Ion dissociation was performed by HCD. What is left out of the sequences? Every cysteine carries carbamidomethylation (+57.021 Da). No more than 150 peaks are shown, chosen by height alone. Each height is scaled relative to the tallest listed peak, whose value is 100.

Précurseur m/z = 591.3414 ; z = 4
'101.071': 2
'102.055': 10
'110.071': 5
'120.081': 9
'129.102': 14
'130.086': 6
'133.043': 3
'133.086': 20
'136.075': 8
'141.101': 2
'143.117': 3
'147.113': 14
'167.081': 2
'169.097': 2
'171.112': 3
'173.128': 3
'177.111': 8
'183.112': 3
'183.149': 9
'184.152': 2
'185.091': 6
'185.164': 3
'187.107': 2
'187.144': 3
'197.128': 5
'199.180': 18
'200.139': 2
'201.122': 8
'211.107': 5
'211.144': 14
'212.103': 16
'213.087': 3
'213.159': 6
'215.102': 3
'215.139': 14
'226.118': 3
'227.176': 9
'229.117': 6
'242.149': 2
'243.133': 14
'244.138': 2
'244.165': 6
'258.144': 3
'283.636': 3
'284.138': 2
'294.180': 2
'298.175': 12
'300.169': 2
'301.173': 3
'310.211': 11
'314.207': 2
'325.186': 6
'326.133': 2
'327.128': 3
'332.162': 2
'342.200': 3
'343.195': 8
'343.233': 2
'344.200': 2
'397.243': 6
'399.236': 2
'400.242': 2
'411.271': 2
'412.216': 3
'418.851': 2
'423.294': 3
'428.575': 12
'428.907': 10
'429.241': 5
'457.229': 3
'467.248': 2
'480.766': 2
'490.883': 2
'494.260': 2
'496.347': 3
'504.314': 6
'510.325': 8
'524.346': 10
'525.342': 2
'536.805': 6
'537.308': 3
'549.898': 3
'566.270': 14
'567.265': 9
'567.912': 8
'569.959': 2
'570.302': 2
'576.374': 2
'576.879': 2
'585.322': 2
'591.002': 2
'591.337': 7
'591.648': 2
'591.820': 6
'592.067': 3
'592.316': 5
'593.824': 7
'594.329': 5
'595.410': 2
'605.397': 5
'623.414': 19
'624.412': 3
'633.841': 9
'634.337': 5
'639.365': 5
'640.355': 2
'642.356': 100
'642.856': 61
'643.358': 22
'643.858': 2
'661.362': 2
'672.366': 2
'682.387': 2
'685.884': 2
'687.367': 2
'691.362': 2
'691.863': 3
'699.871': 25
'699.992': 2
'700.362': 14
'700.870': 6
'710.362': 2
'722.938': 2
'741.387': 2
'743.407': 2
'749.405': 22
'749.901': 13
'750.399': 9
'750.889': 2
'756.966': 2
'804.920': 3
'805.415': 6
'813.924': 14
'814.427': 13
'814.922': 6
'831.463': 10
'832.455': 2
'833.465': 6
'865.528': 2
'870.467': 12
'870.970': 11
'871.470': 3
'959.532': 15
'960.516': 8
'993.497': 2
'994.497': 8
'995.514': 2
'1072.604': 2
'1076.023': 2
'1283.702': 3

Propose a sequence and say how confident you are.
1. LLSPLVLEVDPNIQAVRTQEK 0.90

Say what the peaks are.
642.356 (y11^2), 642.856 (y11^2 M+1), 699.871 (y12^2), 749.405 (y13^2), 643.358 (y11^2 M+2), 623.414 (b6), 199.180 (a2), 212.103 (int PN), 959.532 (y8), 813.924 (y14^2), 129.102 (y1-H2O), 215.139 (int LE-CO), 147.113 (y1), 211.144 (int PL), 243.133 (int LE), 749.901 (y13^2 M+1), 814.427 (y14^2 M+1), 428.575 (y11^3), 870.467 (y15^2), 298.175 (int LSP), 870.970 (y15^2 M+1), 310.211 (int PLV), 102.055 (Imm-E), 524.346 (b5), 831.463 (y7), 428.907 (y11^3 M+1), 183.149 (int PL-CO), 227.176 (b2), 633.841 (y11-NH3^2), 750.399 (y13^2 M+2), 201.122 (int LS), 593.824 (y10^2), 591.337 (precursor^4), 130.086 (y1-NH3), 397.243 (int SPLV), 814.922 (y14^2 M+2), 325.186 (int PNI), 805.415 (y14-NH3^2), 536.805 (y9^2), 213.159 (int LV), 185.091 (int SP), 229.117 (int EV), 594.329 (y10^2 M+1), 429.241 (y11^3 M+2), 634.337 (y11-NH3^2 M+1), 211.107 (int EV-H2O), 605.397 (b6-H2O), 215.102 (int VD), 143.117 (int AV-CO), 213.087 (int DP), 624.412 (b6 M+1), 804.920 (y14-H2O^2), 171.112 (int AV), 496.347 (a5), 423.294 (int PLVL), 1283.702 (y11), 185.164 (int LV-CO), 871.470 (y15^2 M+2), 183.112 (int LS-H2O), 327.128 (int DPN), 457.229 (int LEVD), 691.863 (y12-NH3^2 M+1), 173.128 (int LS-CO), 258.144 (y2-H2O), 537.308 (y9^2 M+1), 342.200 (int VLE), 661.362 (y5), 691.362 (y12-NH3^2), 314.207 (b3), 585.322 (y10-NH3^2), 242.149 (int IQ), 1072.604 (y9), 743.407 (y6-NH3), 643.858 (y11^2 M+3), 167.081 (int SP-H2O), 865.528 (b8), 101.071 (Imm-Q), 244.138 (int LE M+1), 187.107 (int VD-CO), 184.152 (int PL-CO M+1)

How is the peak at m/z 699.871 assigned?
Peak m/z 699.871 -> y12^2: the last 12 residues (DPNIQAVRTQEK), charge 2+.

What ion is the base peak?
That peak, m/z 642.356, is y11^2: the last 11 residues (PNIQAVRTQEK), charge 2+.

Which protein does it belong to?
Keratin, type II cytoskeletal 8 (KRT8, P05787), residues 72 to 92.

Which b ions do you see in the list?
b2, b3, b5, b6 and b8.